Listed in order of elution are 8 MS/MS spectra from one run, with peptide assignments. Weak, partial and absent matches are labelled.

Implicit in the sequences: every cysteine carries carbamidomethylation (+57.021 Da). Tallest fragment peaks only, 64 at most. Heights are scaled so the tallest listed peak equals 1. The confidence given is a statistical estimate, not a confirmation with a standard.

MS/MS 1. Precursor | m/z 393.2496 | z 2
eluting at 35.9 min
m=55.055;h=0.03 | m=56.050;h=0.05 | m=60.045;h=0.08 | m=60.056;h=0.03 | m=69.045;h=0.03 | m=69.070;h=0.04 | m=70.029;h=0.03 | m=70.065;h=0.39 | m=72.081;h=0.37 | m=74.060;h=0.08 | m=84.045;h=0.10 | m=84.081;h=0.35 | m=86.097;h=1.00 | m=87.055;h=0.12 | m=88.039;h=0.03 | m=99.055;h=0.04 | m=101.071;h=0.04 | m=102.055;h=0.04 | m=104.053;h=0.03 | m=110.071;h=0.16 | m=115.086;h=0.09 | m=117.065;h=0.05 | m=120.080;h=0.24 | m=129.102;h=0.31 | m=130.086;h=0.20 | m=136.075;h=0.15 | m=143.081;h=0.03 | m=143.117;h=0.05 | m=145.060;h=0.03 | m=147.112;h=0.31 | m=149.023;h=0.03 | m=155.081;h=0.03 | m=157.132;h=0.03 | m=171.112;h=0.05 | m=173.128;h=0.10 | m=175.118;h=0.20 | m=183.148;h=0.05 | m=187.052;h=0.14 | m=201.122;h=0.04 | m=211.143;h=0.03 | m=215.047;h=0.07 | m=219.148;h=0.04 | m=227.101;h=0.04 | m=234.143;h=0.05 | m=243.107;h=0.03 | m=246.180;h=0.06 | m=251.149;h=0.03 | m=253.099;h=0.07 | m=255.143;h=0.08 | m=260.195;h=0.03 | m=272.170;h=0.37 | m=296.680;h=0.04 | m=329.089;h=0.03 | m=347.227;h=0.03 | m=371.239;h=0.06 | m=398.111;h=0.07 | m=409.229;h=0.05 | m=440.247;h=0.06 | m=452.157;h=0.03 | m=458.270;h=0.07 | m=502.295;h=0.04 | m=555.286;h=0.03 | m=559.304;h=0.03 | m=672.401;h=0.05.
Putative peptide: IGVGNVVK (45%); none of these (55%)
Fragment matches: 147.112 = y1, 246.180 = y2, 672.401 = y7, 171.112 = b2, 129.102 = y1-H2O, 130.086 = y1-NH3, 143.117 = a2, 72.081 = imm(V), 84.081 = imm(K-NH3), 86.097 = imm(L/I), 87.055 = imm(N)

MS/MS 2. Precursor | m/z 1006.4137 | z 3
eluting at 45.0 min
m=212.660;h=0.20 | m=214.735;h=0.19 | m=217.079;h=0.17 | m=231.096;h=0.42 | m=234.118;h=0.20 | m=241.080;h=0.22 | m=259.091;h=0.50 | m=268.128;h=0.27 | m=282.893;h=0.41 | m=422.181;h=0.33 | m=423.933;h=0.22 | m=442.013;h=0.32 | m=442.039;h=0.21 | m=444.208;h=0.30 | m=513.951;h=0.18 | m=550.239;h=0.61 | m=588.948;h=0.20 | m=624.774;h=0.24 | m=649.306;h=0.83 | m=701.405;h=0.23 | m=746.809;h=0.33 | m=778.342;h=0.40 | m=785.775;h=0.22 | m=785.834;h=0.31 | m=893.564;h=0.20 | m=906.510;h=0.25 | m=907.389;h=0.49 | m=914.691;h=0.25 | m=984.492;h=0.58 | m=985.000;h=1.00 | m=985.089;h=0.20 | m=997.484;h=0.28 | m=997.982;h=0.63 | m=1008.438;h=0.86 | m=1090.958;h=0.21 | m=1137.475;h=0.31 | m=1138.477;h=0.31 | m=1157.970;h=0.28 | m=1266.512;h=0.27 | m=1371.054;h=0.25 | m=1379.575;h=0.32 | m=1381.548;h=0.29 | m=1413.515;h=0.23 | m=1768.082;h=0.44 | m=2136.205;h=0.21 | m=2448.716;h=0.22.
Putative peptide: unassigned

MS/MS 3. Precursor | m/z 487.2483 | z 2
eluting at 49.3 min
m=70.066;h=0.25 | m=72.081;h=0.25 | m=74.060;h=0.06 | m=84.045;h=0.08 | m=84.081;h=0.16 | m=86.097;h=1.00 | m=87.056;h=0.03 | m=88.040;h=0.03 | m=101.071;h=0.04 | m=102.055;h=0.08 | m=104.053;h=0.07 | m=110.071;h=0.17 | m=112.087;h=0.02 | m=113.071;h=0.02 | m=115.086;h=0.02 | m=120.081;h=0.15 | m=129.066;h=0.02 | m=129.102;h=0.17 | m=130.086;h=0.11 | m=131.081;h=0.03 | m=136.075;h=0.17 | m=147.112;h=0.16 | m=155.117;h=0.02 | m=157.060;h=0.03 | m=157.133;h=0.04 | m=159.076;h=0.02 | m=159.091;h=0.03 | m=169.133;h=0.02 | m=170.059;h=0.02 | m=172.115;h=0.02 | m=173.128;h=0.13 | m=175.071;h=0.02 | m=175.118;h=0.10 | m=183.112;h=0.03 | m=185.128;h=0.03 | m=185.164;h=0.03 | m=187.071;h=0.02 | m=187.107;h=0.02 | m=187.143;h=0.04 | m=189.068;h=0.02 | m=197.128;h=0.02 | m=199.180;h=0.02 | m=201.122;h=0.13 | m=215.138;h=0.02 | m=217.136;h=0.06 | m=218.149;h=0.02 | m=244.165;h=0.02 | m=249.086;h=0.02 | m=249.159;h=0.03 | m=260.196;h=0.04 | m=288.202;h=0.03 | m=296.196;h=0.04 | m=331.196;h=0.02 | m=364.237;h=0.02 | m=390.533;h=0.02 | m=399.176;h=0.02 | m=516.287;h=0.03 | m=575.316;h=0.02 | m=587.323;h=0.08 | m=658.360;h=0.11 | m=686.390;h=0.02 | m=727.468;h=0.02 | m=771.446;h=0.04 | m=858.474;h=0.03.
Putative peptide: DSLAATPNGK (70%); none of these (30%)
Fragment matches: 147.112 = y1, 516.287 = y5, 587.323 = y6, 658.360 = y7, 771.446 = y8, 858.474 = y9, 130.086 = y1-NH3, 187.107 = y2-NH3, 88.040 = a1, 175.071 = a2, 70.066 = imm(P), 74.060 = imm(T), 84.081 = imm(K-NH3), 86.097 = imm(L/I), 87.056 = imm(N)

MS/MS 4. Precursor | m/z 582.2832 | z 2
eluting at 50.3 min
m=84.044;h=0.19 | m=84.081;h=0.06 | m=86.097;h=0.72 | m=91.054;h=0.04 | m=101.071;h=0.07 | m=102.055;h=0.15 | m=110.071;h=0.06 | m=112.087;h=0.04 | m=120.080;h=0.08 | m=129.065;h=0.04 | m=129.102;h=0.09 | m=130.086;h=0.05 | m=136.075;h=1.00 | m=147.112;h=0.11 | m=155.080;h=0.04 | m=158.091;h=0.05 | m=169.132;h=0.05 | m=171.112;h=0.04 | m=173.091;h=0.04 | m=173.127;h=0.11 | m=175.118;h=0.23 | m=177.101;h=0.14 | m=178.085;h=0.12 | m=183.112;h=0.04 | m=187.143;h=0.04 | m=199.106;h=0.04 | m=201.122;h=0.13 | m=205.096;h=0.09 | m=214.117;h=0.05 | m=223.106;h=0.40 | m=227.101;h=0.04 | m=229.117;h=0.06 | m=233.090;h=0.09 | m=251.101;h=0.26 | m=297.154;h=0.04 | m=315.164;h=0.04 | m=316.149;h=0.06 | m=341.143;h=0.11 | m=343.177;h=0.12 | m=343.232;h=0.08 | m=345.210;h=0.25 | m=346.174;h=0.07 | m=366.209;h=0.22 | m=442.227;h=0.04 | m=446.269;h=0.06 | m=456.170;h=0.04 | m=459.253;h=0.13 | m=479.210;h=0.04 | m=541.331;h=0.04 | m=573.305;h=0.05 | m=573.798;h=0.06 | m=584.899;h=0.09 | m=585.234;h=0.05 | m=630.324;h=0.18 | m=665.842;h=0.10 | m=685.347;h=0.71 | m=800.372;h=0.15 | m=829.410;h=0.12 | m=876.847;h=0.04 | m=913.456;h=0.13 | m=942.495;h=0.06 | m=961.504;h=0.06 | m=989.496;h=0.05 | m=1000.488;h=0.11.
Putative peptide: none found

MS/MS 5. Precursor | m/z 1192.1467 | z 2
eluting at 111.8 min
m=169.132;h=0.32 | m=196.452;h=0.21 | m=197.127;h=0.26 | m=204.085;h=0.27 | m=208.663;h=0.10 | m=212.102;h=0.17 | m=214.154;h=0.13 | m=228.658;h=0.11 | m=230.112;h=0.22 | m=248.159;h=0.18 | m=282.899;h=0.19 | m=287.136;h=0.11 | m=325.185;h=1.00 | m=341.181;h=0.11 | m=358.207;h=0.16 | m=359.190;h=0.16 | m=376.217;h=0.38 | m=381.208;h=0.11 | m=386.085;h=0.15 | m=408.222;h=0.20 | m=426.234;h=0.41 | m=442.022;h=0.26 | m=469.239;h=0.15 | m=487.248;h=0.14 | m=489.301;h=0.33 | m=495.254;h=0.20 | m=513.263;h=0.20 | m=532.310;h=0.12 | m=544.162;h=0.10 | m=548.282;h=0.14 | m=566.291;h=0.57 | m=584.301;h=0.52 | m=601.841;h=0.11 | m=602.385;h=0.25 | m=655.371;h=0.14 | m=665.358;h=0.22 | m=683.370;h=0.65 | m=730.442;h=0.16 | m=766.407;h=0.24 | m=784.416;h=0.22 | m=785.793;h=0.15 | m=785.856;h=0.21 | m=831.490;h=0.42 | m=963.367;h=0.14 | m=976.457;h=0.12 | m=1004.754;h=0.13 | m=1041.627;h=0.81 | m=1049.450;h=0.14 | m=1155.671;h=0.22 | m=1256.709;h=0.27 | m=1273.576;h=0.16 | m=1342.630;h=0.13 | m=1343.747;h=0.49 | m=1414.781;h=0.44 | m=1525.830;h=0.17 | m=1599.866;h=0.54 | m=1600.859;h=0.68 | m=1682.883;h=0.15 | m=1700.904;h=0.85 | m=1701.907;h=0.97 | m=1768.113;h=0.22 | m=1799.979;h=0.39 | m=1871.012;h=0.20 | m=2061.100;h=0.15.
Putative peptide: unidentified

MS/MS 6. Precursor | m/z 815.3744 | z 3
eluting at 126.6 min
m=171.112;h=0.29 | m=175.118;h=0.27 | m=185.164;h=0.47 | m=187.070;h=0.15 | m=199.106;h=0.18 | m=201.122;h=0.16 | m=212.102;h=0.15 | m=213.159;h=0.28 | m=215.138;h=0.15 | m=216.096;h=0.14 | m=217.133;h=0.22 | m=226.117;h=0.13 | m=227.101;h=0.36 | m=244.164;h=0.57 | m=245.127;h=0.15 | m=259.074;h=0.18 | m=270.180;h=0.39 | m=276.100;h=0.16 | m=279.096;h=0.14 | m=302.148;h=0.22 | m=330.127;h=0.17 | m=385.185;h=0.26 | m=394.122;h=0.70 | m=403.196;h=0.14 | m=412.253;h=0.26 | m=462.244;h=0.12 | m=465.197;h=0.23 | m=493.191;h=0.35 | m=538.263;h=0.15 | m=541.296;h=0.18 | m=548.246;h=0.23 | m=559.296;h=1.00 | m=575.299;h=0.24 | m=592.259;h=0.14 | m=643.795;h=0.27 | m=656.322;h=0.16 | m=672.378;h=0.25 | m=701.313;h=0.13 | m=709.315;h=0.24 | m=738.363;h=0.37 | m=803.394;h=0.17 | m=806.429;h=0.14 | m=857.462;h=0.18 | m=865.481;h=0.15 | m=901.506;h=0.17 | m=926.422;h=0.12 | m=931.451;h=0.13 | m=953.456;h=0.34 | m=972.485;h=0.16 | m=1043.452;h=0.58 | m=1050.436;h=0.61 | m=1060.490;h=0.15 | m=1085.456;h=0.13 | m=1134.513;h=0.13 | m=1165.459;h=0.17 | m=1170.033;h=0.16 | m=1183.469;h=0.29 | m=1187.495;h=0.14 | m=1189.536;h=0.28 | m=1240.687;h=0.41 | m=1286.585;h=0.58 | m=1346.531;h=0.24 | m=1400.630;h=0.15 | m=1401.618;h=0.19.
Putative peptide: unidentified
Part of the spectrum fits: DDIEEDHLSEYFSQYGEIEK, 3+, precursor 816.02. Ions: 575.299 = y5, 738.363 = y6, 953.456 = y8, 1183.469 = b10, 1346.531 = b11

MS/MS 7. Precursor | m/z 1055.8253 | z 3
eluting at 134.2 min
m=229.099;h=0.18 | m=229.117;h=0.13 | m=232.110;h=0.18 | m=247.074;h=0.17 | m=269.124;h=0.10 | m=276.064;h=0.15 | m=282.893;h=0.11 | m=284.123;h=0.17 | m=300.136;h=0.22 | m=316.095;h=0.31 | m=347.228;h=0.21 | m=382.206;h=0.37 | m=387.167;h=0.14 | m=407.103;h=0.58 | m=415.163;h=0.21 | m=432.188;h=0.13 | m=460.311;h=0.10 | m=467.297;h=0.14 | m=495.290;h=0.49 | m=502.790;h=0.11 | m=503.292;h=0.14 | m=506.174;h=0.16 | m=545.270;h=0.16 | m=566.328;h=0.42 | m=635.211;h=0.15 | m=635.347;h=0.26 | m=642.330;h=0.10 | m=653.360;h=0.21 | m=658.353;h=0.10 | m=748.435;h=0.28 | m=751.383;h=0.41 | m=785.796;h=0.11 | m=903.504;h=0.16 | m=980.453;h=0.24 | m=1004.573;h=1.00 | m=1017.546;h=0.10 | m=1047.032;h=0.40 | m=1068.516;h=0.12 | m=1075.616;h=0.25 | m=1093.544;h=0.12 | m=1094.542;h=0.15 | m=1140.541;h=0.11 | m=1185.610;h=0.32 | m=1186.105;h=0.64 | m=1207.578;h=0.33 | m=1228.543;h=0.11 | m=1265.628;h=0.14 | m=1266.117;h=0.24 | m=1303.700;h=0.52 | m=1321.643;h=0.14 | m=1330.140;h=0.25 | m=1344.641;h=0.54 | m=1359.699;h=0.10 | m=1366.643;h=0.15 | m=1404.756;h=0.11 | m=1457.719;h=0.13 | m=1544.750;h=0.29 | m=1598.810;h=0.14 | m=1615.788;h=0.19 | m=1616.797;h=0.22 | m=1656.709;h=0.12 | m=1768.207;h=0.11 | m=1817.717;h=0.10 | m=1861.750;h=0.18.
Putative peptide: no peptide assigned

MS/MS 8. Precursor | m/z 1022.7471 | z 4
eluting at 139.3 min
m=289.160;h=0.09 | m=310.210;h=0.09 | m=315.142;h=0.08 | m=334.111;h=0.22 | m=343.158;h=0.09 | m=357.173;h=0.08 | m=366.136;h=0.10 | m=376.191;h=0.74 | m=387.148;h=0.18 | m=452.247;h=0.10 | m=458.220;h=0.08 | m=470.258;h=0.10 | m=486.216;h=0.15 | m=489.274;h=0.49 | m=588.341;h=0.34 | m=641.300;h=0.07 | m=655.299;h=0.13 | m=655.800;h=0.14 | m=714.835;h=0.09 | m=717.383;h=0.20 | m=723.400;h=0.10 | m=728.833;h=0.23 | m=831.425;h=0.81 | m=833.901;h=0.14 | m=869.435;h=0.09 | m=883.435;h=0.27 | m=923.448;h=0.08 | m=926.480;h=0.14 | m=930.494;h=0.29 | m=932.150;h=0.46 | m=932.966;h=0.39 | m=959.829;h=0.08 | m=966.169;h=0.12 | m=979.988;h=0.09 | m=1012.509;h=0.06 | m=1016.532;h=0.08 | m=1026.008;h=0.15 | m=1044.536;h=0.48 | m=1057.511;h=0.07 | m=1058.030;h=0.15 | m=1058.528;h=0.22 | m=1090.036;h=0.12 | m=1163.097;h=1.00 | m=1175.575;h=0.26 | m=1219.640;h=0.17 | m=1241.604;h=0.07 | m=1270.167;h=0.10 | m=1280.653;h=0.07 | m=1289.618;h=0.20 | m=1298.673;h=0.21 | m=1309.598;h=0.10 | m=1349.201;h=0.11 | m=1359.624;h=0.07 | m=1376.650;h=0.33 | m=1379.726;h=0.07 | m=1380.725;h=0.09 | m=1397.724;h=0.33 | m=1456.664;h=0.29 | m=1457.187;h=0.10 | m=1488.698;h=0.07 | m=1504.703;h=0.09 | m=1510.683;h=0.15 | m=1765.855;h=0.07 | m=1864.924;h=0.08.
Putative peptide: unidentified

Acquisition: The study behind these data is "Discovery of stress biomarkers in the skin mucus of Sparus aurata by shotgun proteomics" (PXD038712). organism=Sparus aurata. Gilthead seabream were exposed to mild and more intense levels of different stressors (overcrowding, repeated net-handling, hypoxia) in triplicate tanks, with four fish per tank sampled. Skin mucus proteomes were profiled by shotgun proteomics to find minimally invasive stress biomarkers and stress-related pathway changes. Skin mucus diluted, solubilised with DTT/EDTA buffer, cleaned up with a 2D clean-up kit, SP3 preparation, trypsin/LysC digestion; nanoLC C18 (50 cm) on Q Exactive, positive DDA top-10 HCD. Experimental condition: material: skin mucus; treatment: hypoxia. For digestion, trypsin was used. The instrument used was Q Exactive.